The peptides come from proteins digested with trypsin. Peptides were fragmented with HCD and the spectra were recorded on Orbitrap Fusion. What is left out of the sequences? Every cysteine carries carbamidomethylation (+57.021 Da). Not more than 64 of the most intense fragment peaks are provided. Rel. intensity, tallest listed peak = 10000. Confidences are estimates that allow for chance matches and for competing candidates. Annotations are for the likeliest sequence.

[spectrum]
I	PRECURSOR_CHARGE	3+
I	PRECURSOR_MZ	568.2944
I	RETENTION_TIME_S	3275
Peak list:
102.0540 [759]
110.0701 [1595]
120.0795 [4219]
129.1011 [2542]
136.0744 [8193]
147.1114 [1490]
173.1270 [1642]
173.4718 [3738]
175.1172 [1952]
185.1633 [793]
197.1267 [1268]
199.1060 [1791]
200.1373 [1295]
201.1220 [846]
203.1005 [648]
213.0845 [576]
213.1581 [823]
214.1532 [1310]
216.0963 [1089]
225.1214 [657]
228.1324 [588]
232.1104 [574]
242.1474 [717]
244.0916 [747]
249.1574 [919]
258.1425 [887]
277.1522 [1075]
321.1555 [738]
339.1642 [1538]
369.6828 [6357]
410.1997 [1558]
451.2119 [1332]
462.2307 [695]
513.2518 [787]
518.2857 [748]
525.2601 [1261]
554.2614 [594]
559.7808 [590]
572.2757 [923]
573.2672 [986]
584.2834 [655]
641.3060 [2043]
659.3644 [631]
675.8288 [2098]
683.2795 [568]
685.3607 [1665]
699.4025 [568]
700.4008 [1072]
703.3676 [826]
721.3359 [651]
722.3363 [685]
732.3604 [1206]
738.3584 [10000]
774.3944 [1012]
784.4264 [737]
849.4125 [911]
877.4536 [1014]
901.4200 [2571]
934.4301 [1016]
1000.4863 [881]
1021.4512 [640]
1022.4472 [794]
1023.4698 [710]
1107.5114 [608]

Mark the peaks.
y1 +R 175.12
y4 +SHN 513.25
y5 +A 584.28
y6 +G 641.31
y6^2 321.16
y7 +P 738.36
y7^2 369.68
y8 +Y 901.42
y8^2 451.21
y9 +V 1000.49
b2 +QL 242.15
b7 703.37
y7-NH3 721.34
b2-NH3 225.12
b4-NH3 339.16
b5-NH3 410.20
b6-H2O 572.28
b6-NH3 573.27
b7-H2O 685.36
b8-H2O 784.43
a2 214.15
internal LV-CO 185.16
internal LV 213.16
internal GAS 216.10
internal LGG 228.13
internal YL-CO 249.16
internal YL 277.15
H immonium 110.07
Y immonium 136.07

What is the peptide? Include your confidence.
#1 QLGGAYLVYPGASHNR [99%]

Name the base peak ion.
The identity of the m/z 738.3584 peak is y7: the last 7 residues (PGASHNR), charge 1+.

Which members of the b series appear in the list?
b2 and b7.

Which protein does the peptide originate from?
Deoxynucleoside triphosphate triphosphohydrolase SAMHD1-like protein (ROHU_005377, A0A498N104), residues 78 to 93; number of other genes with the same peptide: 5.

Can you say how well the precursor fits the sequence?
Compared with the calculated m/z (568.2935), the error amounts to +1.6 ppm.